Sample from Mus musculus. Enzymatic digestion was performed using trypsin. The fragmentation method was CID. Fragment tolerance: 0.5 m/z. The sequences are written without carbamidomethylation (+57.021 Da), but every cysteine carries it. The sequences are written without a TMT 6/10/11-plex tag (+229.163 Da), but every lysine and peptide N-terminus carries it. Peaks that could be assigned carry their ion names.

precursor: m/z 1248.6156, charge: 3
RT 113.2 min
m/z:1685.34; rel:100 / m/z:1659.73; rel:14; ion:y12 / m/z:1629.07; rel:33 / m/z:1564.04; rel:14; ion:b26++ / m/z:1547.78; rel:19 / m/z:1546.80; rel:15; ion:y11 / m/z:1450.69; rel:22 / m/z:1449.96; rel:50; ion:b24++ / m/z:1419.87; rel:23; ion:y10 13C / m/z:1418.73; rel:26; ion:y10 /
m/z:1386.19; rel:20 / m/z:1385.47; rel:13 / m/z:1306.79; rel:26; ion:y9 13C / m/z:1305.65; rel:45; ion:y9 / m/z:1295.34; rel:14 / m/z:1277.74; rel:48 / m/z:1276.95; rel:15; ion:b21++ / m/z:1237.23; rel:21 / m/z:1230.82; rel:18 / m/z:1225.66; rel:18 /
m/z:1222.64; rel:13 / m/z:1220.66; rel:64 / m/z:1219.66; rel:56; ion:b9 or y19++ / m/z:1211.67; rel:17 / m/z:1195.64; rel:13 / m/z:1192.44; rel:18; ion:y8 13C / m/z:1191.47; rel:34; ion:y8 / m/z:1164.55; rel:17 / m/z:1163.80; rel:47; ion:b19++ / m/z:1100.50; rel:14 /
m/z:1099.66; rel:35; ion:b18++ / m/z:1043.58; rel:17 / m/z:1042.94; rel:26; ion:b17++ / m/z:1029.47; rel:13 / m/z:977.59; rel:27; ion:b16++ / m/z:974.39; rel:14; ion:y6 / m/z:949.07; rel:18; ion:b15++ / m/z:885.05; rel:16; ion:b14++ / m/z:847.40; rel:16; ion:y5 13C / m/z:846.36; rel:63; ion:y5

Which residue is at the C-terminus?
Residue: lysine (K).

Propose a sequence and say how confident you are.
HGFETGDFVSFSEVQGMIQLNGCQPMEIK
Confidence: 99%

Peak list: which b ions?
b14, b15, b16, b17, b18, b19, b21, b24 and b26.

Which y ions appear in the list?
y5, y6, y8, y9, y10, y11 and y12.

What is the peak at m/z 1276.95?
You are looking at b21++ at m/z 1276.95, which corresponds to the first 21 residues (HGFETGDFVSFSEVQGMIQLN), charge 2+.

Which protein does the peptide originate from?
Ubiquitin-like modifier-activating enzyme 1 (Uba1, Q02053), residues 240 to 268.